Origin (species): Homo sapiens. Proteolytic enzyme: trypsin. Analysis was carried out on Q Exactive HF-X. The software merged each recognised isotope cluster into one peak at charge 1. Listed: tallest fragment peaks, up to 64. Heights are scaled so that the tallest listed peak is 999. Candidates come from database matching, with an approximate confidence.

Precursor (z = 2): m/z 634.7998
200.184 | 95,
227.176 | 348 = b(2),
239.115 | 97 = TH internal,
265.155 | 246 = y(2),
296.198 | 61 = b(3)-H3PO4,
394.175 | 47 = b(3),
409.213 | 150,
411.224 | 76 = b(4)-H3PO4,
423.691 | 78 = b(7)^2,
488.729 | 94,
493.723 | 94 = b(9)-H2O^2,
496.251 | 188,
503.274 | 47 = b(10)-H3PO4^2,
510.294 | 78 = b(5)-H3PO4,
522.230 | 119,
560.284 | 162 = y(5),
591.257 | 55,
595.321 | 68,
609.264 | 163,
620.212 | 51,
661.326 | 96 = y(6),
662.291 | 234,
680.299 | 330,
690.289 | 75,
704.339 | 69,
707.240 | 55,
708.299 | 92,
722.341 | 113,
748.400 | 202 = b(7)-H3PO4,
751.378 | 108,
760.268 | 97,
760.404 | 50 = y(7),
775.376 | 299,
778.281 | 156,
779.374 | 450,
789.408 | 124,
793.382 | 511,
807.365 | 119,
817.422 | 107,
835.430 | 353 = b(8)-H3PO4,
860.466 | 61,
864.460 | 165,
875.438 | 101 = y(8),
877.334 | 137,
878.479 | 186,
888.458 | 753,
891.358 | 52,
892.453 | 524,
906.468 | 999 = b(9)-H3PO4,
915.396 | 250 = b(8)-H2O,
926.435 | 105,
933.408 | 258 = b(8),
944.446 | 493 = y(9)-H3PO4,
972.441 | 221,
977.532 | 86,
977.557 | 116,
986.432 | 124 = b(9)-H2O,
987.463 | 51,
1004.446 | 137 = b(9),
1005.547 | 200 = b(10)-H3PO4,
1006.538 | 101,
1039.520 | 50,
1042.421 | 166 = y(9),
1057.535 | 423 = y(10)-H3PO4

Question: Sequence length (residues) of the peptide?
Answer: Residues: 11.

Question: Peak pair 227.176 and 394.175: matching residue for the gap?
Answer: For a gap of 166.999, the match is serine (S) with phosphorylation, with residue mass 166.998.

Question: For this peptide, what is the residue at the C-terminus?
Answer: Residue: phenylalanine (F).

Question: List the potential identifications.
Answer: ILS(+79.97)DVTHSAVF
Confidence: very high, 99%

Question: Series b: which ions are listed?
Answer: b2, b3, b7, b8 and b9.